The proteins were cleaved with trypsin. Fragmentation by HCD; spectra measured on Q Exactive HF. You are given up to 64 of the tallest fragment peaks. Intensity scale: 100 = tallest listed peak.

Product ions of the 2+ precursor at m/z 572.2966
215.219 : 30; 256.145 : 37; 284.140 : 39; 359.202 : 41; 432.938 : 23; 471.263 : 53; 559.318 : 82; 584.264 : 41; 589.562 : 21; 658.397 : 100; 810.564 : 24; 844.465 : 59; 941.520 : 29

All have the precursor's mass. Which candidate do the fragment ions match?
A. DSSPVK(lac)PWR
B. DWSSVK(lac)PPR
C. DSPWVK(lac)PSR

C; DSPWVK(lac)PSR. b and y ion matches: 2 for A, 0 for B and 5 for C.

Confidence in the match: very likely, 90%
Fragment ions: {"359.202": "y3", "559.318": "y4", "844.465": "y6", "941.520": "y7", "471.263": "y7^2", "256.145": "internal PW-28", "284.140": "internal PW"}